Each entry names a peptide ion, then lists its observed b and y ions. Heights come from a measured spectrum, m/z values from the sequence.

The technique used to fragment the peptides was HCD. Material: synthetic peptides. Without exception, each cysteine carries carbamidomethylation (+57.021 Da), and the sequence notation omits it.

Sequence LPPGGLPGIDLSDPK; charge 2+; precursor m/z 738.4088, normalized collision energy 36
- 147.113, 11 [y1]
- 211.144, 20 [b2]
- 244.166, 100 [y2]
- 308.197, 1 [b3]
- 359.193, 2 [y3]
- 422.240, 23 [b5]
- 446.225, 4 [y4]
- 535.324, 5 [b6]
- 559.309, 10 [y5]
- 633.340, 3 [y13²⁺]
- 674.336, 7 [y6]
- 681.867, 20 [y14²⁺]
- 689.398, 4 [b8]
- 787.420, 1 [y7]
- 844.441, 3 [y8]
- 917.509, 1 [b10]
- 941.494, 36 [y9]
- 1111.599, 2 [y11]
- 1168.621, 5 [y12]
- 1265.674, 18 [y13]

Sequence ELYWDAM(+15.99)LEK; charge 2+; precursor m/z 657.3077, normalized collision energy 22
- 147.113, 12 [y1]
- 243.134, 52 [b2]
- 276.155, 8 [y2]
- 389.239, 9 [y3]
- 406.197, 18 [b3]
- 454.713, 23 [y7²⁺]
- 536.244, 80 [y8²⁺]
- 592.277, 5 [b4]
- 592.786, 3 [y9²⁺]
- 607.312, 29 [y5]
- 707.304, 2 [b5]
- 722.339, 100 [y6]
- 778.341, 1 [b6]
- 908.418, 98 [y7]
- 925.376, 3 [b7]
- 1071.482, 64 [y8]
- 1167.503, 2 [b9]

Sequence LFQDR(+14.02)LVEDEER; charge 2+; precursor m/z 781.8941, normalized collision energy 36
- 175.119, 73 [y1]
- 261.160, 14 [b2]
- 304.162, 99 [y2]
- 389.218, 4 [b3]
- 433.204, 80 [y3]
- 504.245, 5 [b4]
- 530.275, 78 [y8²⁺]
- 548.231, 24 [y4]
- 677.274, 15 [y5]
- 776.342, 33 [y6]
- 886.515, 7 [b7]
- 889.426, 37 [y7]
- 1015.557, 23 [b8]
- 1130.584, 100 [b9]
- 1259.627, 40 [b10]
- 1388.669, 8 [b11]

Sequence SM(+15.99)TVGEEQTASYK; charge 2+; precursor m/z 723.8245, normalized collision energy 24
- 147.113, 4 [y1]
- 235.075, 39 [b2]
- 310.176, 6 [y2]
- 336.122, 21 [b3]
- 397.208, 11 [y3]
- 435.191, 13 [b4]
- 468.245, 6 [y4]
- 492.212, 2 [b5]
- 569.293, 7 [y5]
- 606.791, 4 [y11²⁺]
- 621.255, 3 [b6]
- 680.308, 3 [y12²⁺]
- 697.352, 8 [y6]
- 750.297, 2 [b7]
- 826.394, 14 [y7]
- 878.356, 2 [b8]
- 955.437, 12 [y8]
- 979.404, 2 [b9]
- 1012.458, 100 [y9]
- 1050.441, 2 [b10]
- 1111.527, 24 [y10]
- 1212.574, 43 [y11]

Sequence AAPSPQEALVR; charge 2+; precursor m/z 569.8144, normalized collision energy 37
- 143.081, 7 [b2]
- 175.119, 11 [y1]
- 240.134, 2 [b3]
- 274.187, 5 [y2]
- 327.166, 1 [b4]
- 358.208, 2 [y6²⁺]
- 387.271, 5 [y3]
- 406.735, 100 [y7²⁺]
- 450.251, 8 [y8²⁺]
- 458.309, 18 [y4]
- 498.777, 5 [y9²⁺]
- 587.351, 34 [y5]
- 715.410, 25 [y6]
- 812.462, 73 [y7]
- 899.495, 24 [y8]
- 996.547, 17 [y9]

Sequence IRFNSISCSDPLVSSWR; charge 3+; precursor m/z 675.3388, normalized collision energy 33
- 175.119, 10 [y1]
- 270.192, 4 [b2]
- 309.672, 4 [b5²⁺]
- 361.198, 4 [y2]
- 366.214, 2 [b6²⁺]
- 409.730, 5 [b7²⁺]
- 422.737, 22 [y7²⁺]
- 448.230, 10 [y3]
- 489.745, 1 [b8²⁺]
- 531.304, 5 [b4]
- 535.262, 55 [y4]
- 590.774, 1 [b10²⁺]
- 618.336, 30 [b5]
- 634.331, 64 [y5]
- 731.420, 32 [b6]
- 747.415, 24 [y6]
- 818.452, 20 [b7]
- 844.468, 100 [y7]
- 959.495, 10 [y8]
- 978.483, 4 [b8]
- 1046.526, 9 [y9]
- 1065.515, 3 [b9]
- 1180.542, 41 [b10]
- 1206.557, 3 [y10]
- 1293.589, 6 [y11]

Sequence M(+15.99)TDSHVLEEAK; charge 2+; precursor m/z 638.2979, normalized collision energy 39
- 147.113, 83 [y1]
- 218.150, 100 [y2]
- 249.090, 26 [b2]
- 344.142, 3 [b6²⁺]
- 347.193, 20 [y3]
- 364.117, 8 [b3]
- 413.227, 10 [y7²⁺]
- 451.149, 18 [b4]
- 456.743, 10 [y8²⁺]
- 476.235, 24 [y4]
- 514.256, 6 [y9²⁺]
- 564.780, 8 [y10²⁺]
- 588.208, 36 [b5]
- 589.319, 55 [y5]
- 687.277, 21 [b6]
- 688.388, 39 [y6]
- 800.361, 10 [b7]
- 825.446, 17 [y7]
- 912.479, 12 [y8]
- 929.403, 9 [b8]
- 1027.505, 12 [y9]
- 1058.446, 3 [b9]
- 1128.553, 3 [y10]

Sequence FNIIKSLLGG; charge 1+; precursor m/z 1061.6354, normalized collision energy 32
- 262.119, 88 [b2]
- 375.203, 100 [b3]
- 488.287, 26 [b4]
- 574.356, 29 [y6]
- 616.382, 4 [b5]
- 687.440, 8 [y7]
- 703.414, 35 [b6]
- 800.524, 3 [y8]
- 816.498, 23 [b7]
- 929.582, 20 [b8]
- 986.603, 4 [b9]

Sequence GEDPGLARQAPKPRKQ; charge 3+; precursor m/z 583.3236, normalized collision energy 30
- 187.071, 29 [b2]
- 302.098, 17 [b3]
- 377.240, 7 [y6²⁺]
- 498.249, 5 [b10²⁺]
- 528.325, 14 [y4]
- 590.357, 10 [y10²⁺]
- 646.899, 5 [y11²⁺]
- 675.410, 19 [y12²⁺]
- 723.936, 100 [y13²⁺]
- 753.473, 14 [y6]
- 781.450, 29 [y14²⁺]
- 995.490, 2 [b10]

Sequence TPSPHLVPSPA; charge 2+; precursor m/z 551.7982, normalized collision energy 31
- 187.108, 100 [y2]
- 199.108, 3 [b2]
- 274.140, 6 [y3]
- 286.140, 1 [b3]
- 317.171, 1 [b6²⁺]
- 366.706, 2 [b7²⁺]
- 371.193, 12 [y4]
- 458.748, 1 [b9²⁺]
- 470.261, 2 [y5]
- 520.251, 3 [b5]
- 633.336, 10 [b6]
- 732.404, 32 [b7]
- 817.457, 2 [y8]
- 829.457, 2 [b8]
- 904.489, 2 [y9]
- 916.489, 20 [b9]

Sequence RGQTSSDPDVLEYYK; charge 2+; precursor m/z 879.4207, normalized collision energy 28
- 147.113, 17 [y1]
- 310.176, 36 [y2]
- 472.707, 4 [b9²⁺]
- 473.239, 32 [y3]
- 522.241, 22 [b10²⁺]
- 578.783, 21 [b11²⁺]
- 602.282, 16 [y4]
- 643.305, 29 [b12²⁺]
- 715.366, 12 [y5]
- 724.836, 7 [b13²⁺]
- 732.327, 100 [b7]
- 806.368, 3 [b14²⁺]
- 814.435, 19 [y6]
- 829.380, 2 [b8]
- 944.407, 36 [b9]
- 1026.514, 57 [y8]
- 1043.475, 29 [b10]
- 1156.559, 18 [b11]
- 1285.602, 49 [b12]
- 1448.665, 31 [b13]
- 1611.729, 15 [b14]

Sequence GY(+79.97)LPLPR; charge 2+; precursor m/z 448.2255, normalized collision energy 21
- 175.119, 1 [y1]
- 241.658, 2 [y4²⁺]
- 272.172, 19 [y2]
- 298.200, 6 [y5²⁺]
- 301.058, 62 [b2]
- 385.256, 4 [y3]
- 414.142, 48 [b3]
- 482.309, 100 [y4]
- 511.195, 4 [b4]
- 595.393, 23 [y5]
- 624.279, 5 [b5]